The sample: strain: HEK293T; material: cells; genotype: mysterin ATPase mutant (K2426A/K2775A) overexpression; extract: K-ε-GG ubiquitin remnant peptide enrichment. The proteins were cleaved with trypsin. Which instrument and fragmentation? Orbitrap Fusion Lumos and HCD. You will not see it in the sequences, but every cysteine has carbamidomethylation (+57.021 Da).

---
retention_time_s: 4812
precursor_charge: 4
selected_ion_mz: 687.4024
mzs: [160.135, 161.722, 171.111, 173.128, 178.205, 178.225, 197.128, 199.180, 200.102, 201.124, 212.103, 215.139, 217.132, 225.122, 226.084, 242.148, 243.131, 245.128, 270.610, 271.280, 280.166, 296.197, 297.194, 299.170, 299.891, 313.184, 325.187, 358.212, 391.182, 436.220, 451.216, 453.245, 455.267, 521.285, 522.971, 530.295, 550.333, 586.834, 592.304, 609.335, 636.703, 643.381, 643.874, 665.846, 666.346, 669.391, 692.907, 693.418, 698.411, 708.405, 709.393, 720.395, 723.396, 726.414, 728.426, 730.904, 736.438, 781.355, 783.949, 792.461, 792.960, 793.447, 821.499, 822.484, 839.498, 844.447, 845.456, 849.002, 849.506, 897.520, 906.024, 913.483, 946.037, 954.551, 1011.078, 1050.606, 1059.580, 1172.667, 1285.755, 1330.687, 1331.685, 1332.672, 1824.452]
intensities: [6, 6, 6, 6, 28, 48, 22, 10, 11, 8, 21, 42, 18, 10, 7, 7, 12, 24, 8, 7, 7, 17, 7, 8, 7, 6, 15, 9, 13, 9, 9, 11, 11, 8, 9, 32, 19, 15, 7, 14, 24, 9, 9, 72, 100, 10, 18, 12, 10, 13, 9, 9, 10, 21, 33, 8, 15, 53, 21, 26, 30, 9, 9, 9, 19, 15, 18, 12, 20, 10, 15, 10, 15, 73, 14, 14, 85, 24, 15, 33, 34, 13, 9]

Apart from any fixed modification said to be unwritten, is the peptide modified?
Yes, a diglycine remnant of ubiquitin on K19.

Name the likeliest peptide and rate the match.
VTIAQGGVLPNIQAVLLPK[+114.0429]KTESQK [good, 90%]; or VTIAQGGVLPNIQAVLLPKK[+114.0429]TESQK [speculative, 5%]

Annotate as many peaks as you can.
171.111: internal AV, 173.128: a2, 197.128: internal TI-H2O, 200.102: internal AQ, 201.124: b2, 212.103: internal PN, 215.139: internal TI, 242.148: internal IQ, 296.197: b3-H2O, 299.170: internal QAV, 325.187: internal LPN, 453.245: internal PNIQ, 521.285: y8-H2O++, 530.295: y8++, 586.834: y9++, 592.304: y5, 609.335: b7-H2O, 636.703: y16+++, 643.381: y10++, 692.907: y11++, 708.405: b8-H2O, 709.393: b8-NH3, 720.395: y6, 726.414: b8, 728.426: y12++, 783.949: y13-NH3++, 792.461: y13++, 792.960: y13++ iso1, 821.499: b9-H2O, 822.484: b9-NH3, 839.498: b9, 849.002: y14++, 849.506: y23+++, 897.520: y15-NH3++, 906.024: y15++, 946.037: y16-NH3++, 954.551: y16++, 1011.078: y17++, 1050.606: b11, 1059.580: y8, 1172.667: y9, 1285.755: y10